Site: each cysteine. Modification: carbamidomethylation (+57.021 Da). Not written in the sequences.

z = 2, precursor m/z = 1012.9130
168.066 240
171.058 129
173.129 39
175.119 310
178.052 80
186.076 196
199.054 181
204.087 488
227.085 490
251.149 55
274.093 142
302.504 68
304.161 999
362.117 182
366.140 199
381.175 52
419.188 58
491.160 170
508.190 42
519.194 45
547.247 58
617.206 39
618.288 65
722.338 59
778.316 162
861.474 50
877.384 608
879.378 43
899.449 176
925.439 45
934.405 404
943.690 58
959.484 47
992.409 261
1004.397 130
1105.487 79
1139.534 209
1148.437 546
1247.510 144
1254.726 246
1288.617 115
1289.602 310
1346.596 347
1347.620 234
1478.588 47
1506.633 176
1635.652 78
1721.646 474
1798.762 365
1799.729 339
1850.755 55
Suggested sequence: unassigned
Measured neutral mass: 2023.811 Da

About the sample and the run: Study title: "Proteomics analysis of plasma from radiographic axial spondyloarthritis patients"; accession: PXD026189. The sample derives from Homo sapiens. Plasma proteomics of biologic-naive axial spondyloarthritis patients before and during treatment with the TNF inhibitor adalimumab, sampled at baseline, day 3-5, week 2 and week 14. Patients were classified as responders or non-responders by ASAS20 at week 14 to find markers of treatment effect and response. The sample: material: depleted plasma; treatment: adalimumab; clinical group: axial spondyloarthritis, non-responder. Protease: trypsin. The mass spectrometer was Q Exactive HF.